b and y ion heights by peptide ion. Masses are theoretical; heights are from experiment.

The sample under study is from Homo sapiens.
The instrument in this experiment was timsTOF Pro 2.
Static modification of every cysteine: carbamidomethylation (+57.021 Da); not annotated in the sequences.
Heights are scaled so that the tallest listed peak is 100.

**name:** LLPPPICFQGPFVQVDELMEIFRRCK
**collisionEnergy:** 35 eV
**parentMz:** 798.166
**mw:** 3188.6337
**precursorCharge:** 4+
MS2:
- 691.358; 94 (y10 2+)
- 748.871; 100 (y11 2+)
- 798.405; 83 (y12 2+)
- 862.435; 74 (y13 2+)
- 938.517; 16 (b8)
- 985.503; 68 (y15 2+)
- 1034.029; 90 (y16 2+)
- 1062.540; 52 (y17 2+)
- 1066.575; 79 (b9)
- 1123.597; 56 (b10)
- 1126.569; 44 (y18 2+)
- 1139.581; 35 (y8)
- 1200.104; 71 (y19 2+)

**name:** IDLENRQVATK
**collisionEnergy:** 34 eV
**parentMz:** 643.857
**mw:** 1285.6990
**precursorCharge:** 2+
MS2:
- 229.118; 39 (b2)
- 248.160; 78 (y2)
- 319.198; 60 (y3)
- 342.202; 46 (b3)
- 418.266; 47 (y4)
- 471.245; 44 (b4)
- 546.325; 31 (y5)
- 702.426; 36 (y6)
- 741.389; 27 (b6)
- 816.469; 100 (y7)
- 869.448; 31 (b7)
- 945.511; 39 (y8)
- 968.516; 88 (b8)
- 1039.553; 72 (b9)
- 1058.595; 24 (y9)
- 1140.601; 28 (b10)
- 1173.622; 34 (y10)

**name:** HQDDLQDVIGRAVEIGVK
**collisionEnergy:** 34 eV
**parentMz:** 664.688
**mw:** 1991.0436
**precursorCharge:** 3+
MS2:
- 266.125; 10 (b2)
- 303.203; 37 (y3)
- 305.135; 67 (b5 2+)
- 369.164; 38 (b6 2+)
- 381.152; 46 (b3)
- 416.287; 49 (y4)
- 426.678; 45 (b7 2+)
- 476.212; 58 (b8 2+)
- 496.179; 41 (b4)
- 521.324; 45 (y10 2+)
- 570.859; 100 (y11 2+)
- 609.263; 22 (b5)
- 628.372; 38 (y12 2+)
- 644.398; 36 (y6)
- 674.834; 52 (b12 2+)
- 748.943; 49 (y14 2+)
- 788.889; 40 (b14 2+)
- 806.457; 27 (y15 2+)
- 845.431; 37 (b15 2+)
- 852.348; 55 (b7)
- 863.970; 65 (y16 2+)
- 873.942; 56 (b16 2+)
- 923.476; 49 (b17 2+)
- 928.000; 72 (y17 2+)
- 928.557; 17 (y9)
- 951.417; 32 (b8)
- 1041.641; 25 (y10)
- 1121.522; 20 (b10)
- 1140.710; 34 (y11)
- 1255.737; 28 (y12)
- 1383.795; 25 (y13)

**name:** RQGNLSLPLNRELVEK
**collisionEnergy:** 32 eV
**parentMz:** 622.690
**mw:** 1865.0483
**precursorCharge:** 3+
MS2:
- 276.155; 57 (y2)
- 328.677; 64 (b6 2+)
- 375.224; 44 (y3)
- 433.746; 46 (b8 2+)
- 456.231; 20 (b4)
- 488.308; 55 (y4)
- 549.319; 81 (y9 2+)
- 569.315; 73 (b5)
- 617.350; 70 (y5)
- 625.360; 41 (b11 2+)
- 649.377; 70 (y11 2+)
- 656.347; 26 (b6)
- 689.881; 73 (b12 2+)
- 746.423; 61 (b13 2+)
- 769.432; 100 (b7)
- 795.957; 44 (b14 2+)
- 855.481; 42 (y15 2+)
- 860.479; 61 (b15 2+)
- 887.495; 22 (y7)
- 1097.631; 39 (y9)
- 1210.715; 32 (y10)

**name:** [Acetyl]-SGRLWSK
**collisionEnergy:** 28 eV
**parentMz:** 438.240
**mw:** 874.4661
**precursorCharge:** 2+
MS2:
- 234.145; 18 (y2)
- 343.172; 76 (b3)
- 420.224; 30 (y3)
- 456.257; 64 (b4)
- 533.308; 14 (y4)
- 642.336; 89 (b5)
- 689.409; 13 (y5)
- 729.368; 100 (b6)
- 746.431; 48 (y6)

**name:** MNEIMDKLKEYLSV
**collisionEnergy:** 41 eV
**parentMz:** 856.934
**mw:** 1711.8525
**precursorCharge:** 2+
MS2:
- 246.091; 47 (b2)
- 375.133; 47 (b3)
- 488.217; 14 (b4)
- 610.308; 43 (y5)
- 619.258; 47 (b5)
- 734.285; 54 (b6)
- 738.403; 6 (y6)
- 851.487; 38 (y7)
- 862.380; 100 (b7)
- 975.464; 37 (b8)
- 979.582; 32 (y8)
- 1103.559; 39 (b9)
- 1225.650; 26 (y10)
- 1232.601; 28 (b10)
- 1338.734; 33 (y11)

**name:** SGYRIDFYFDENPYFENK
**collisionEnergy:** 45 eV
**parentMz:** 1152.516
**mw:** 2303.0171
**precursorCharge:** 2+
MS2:
- 537.267; 39 (y4)
- 577.309; 31 (b5)
- 692.336; 75 (b6)
- 839.405; 97 (b7)
- 911.426; 100 (y7)
- 1040.468; 62 (y8)
- 1264.563; 68 (b10)
- 1612.695; 50 (y12)

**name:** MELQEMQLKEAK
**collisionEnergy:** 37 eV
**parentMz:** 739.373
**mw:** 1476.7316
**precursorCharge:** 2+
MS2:
- 218.150; 29 (y2)
- 261.090; 61 (b2)
- 347.193; 64 (y3)
- 374.174; 48 (b3)
- 475.287; 33 (y4)
- 502.233; 40 (b4)
- 588.372; 63 (y5)
- 631.276; 58 (b5)
- 716.430; 33 (y6)
- 762.316; 55 (b6)
- 847.471; 85 (y7)
- 890.375; 55 (b7)
- 976.513; 100 (y8)
- 1003.459; 33 (b8)
- 1104.572; 66 (y9)
- 1217.656; 29 (y10)
- 1260.596; 43 (b10)
- 1331.633; 25 (b11)
- 1346.698; 23 (y11)

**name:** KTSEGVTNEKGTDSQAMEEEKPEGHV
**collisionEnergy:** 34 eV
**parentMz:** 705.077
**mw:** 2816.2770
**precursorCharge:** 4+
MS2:
- 333.682; 100 (y6 2+)
- 441.209; 55 (y4)
- 462.725; 27 (y8 2+)
- 503.246; 48 (b5)
- 527.246; 68 (y9 2+)
- 538.262; 23 (y5)
- 566.286; 78 (b11 2+)
- 592.766; 55 (y10 2+)
- 602.314; 72 (b6)
- 616.810; 24 (b12 2+)
- 628.285; 58 (y11 2+)
- 666.357; 75 (y6)
- 674.323; 44 (b13 2+)
- 703.362; 44 (b7)
- 793.344; 96 (y14 2+)
- 795.400; 91 (y7)
- 817.387; 86 (b16 2+)
- 817.405; 63 (b8)
- 872.378; 83 (y16 2+)
- 882.907; 95 (b17 2+)
- 924.442; 50 (y8)
- 936.426; 52 (y17 2+)
- 946.448; 36 (b9)
- 947.428; 71 (b18 2+)
- 1011.950; 71 (b19 2+)
- 1053.485; 43 (y9)
- 1108.492; 53 (y20 2+)
- 1184.525; 69 (y10)

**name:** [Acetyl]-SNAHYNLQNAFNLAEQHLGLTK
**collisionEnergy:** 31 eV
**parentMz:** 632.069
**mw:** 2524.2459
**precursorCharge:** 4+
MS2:
- 361.245; 46 (y3)
- 418.266; 39 (y4)
- 498.777; 35 (y9 2+)
- 531.350; 53 (y5)
- 555.319; 69 (y10 2+)
- 578.263; 45 (b10 2+)
- 612.341; 42 (y11 2+)
- 668.409; 19 (y6)
- 685.875; 38 (y12 2+)
- 721.394; 28 (y13 2+)
- 778.415; 100 (y14 2+)
- 796.468; 34 (y7)
- 842.444; 3 (y15 2+)
- 925.510; 31 (y8)
- 929.429; 26 (b16 2+)
- 996.547; 32 (y9)
- 1109.631; 23 (y10)
- 1139.554; 18 (b20 2+)
- 1223.674; 20 (y11)

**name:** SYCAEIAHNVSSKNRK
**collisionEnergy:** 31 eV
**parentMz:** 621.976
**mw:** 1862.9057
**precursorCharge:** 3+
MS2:
- 251.103; 13 (b2)
- 303.214; 9 (y2)
- 316.696; 15 (y5 2+)
- 360.212; 11 (y6 2+)
- 409.746; 6 (y7 2+)
- 411.133; 25 (b3)
- 417.257; 8 (y3)
- 466.767; 6 (y8 2+)
- 482.170; 9 (b4)
- 523.722; 6 (b9 2+)
- 535.297; 36 (y9 2+)
- 545.352; 4 (y4)
- 570.815; 9 (y10 2+)
- 573.256; 9 (b10 2+)
- 611.213; 5 (b5)
- 616.772; 9 (b11 2+)
- 627.357; 51 (y11 2+)
- 632.384; 12 (y5)
- 691.879; 54 (y12 2+)
- 719.416; 18 (y6)
- 724.297; 14 (b6)
- 724.335; 3 (b13 2+)
- 727.397; 100 (y13 2+)
- 795.334; 5 (b7)
- 807.412; 29 (y14 2+)
- 818.484; 13 (y7)
- 888.944; 10 (y15 2+)
- 932.393; 6 (b8)
- 932.527; 17 (y8)
- 1046.436; 12 (b9)
- 1069.586; 11 (y9)
- 1140.623; 12 (y10)
- 1145.504; 2 (b10)
- 1232.536; 2 (b11)
- 1319.568; 3 (b12)
- 1382.750; 2 (y12)

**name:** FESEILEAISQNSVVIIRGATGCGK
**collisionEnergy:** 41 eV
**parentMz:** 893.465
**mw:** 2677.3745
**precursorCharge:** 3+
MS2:
- 277.118; 35 (b2)
- 364.150; 37 (b3)
- 364.165; 17 (y3)
- 403.701; 23 (y8 2+)
- 421.186; 7 (y4)
- 460.243; 21 (y9 2+)
- 493.193; 43 (b4)
- 516.785; 2 (y10 2+)
- 522.234; 16 (y5)
- 566.319; 20 (y11 2+)
- 606.277; 92 (b5)
- 615.853; 32 (y12 2+)
- 650.293; 21 (y7)
- 716.390; 12 (y14 2+)
- 719.361; 27 (b6)
- 780.420; 47 (y15 2+)
- 806.394; 21 (y8)
- 823.936; 100 (y16 2+)
- 848.404; 30 (b7)
- 880.478; 51 (y17 2+)
- 915.996; 52 (y18 2+)
- 919.441; 12 (b8)
- 919.478; 8 (y9)
- 980.518; 89 (y19 2+)
- 1032.525; 8 (b9)
- 1032.562; 11 (y10)
- 1037.060; 40 (y20 2+)
- 1093.602; 43 (y21 2+)
- 1119.557; 33 (b10)
- 1131.630; 25 (y11)
- 1158.116; 15 (b22 2+)
- 1158.123; 28 (y22 2+)
- 1201.639; 46 (y23 2+)
- 1230.699; 10 (y12)
- 1266.642; 29 (b24 2+)
- 1317.731; 8 (y13)

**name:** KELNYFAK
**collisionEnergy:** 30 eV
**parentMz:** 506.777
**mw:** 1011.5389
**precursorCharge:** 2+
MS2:
- 218.150; 9 (y2)
- 258.145; 16 (b2)
- 365.218; 20 (y3)
- 371.229; 13 (b3)
- 485.272; 9 (b4)
- 528.282; 42 (y4)
- 642.325; 6 (y5)
- 648.335; 18 (b5)
- 755.409; 41 (y6)
- 795.404; 17 (b6)
- 866.441; 13 (b7)
- 884.451; 100 (y7)

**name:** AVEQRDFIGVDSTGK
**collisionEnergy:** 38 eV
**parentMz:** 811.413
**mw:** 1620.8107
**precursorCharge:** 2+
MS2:
- 663.331; 80 (y7)
- 699.342; 92 (b6)
- 846.410; 58 (b7)
- 923.483; 76 (y9)
- 959.495; 41 (b8)
- 1016.516; 97 (b9)
- 1115.584; 69 (b10)
- 1230.611; 76 (b11)
- 1322.670; 68 (y12)
- 1418.691; 100 (b13)